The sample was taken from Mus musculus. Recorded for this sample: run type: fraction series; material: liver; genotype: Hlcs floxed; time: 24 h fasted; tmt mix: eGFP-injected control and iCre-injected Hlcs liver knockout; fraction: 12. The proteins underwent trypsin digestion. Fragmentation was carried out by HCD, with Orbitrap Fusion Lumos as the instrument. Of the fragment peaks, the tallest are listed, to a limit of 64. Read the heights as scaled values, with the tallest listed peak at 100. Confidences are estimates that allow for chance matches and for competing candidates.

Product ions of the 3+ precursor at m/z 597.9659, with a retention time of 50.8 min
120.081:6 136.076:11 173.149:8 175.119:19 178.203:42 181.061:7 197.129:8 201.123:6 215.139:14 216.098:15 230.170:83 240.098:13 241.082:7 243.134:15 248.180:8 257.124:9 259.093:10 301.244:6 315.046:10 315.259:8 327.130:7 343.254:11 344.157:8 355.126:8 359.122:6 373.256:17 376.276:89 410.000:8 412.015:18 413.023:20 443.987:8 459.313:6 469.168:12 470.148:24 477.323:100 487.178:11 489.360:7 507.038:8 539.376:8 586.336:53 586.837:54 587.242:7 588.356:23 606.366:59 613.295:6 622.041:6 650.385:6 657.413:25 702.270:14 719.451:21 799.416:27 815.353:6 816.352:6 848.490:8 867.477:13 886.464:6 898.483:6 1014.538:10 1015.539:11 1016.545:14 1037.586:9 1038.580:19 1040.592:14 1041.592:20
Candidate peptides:
1) SQQQDDIEELETK[TMT6plex], probability 0.99
Modified residues: a TMT 6/10/11-plex tag on K13
Calculated mass: 1790.8737 Da
Precursor mass error: +1.2 ppm
Protein: Serine/threonine-protein kinase WNK1 (Wnk1, P83741)
Precursor neutral mass: 1790.876 Da
Residues whose order the peaks leave open: S1-Q2, Q4-D5
Interpreted peaks:
120.081 6 ?
136.076 11 ?
173.149 8 ?
175.119 19 ?
178.203 42 ?
181.061 7 ?
197.129 8 ?
201.123 6 ?
215.139 14 ?
216.098 15 b2+
230.170 83 whole tag
240.098 13 ?
241.082 7 ?
243.134 15 ?
248.180 8 ?
257.124 9 ?
259.093 10 ?
301.244 6 ?
315.046 10 ?
315.259 8 ?
327.130 7 b3-NH3+
343.254 11 ?
344.157 8 b3+
355.126 8 ?
359.122 6 internal QDD
373.256 17 ?
376.276 89 y1+
410.000 8 ?
412.015 18 ?
413.023 20 ?
443.987 8 ?
459.313 6 y2-H2O+
469.168 12 ?
470.148 24 ?
477.323 100 y2+
487.178 11 internal QQDD
489.360 7 ?
507.038 8 ?
539.376 8 ?
586.336 53 ?
586.837 54 ?
587.242 7 b5+
588.356 23 y3-H2O+
606.366 59 y3+
613.295 6 ?
622.041 6 ?
650.385 6 ?
657.413 25 ?
702.270 14 b6+
719.451 21 y4+
799.416 27 ?
815.353 6 b7+
816.352 6 b7+ M+1
848.490 8 y5+
867.477 13 ?
886.464 6 ?
898.483 6 ?
1014.538 10 ?
1015.539 11 ?
1016.545 14 ?
1037.586 9 ?
1038.580 19 ?
1040.592 14 ?
1041.592 20 ?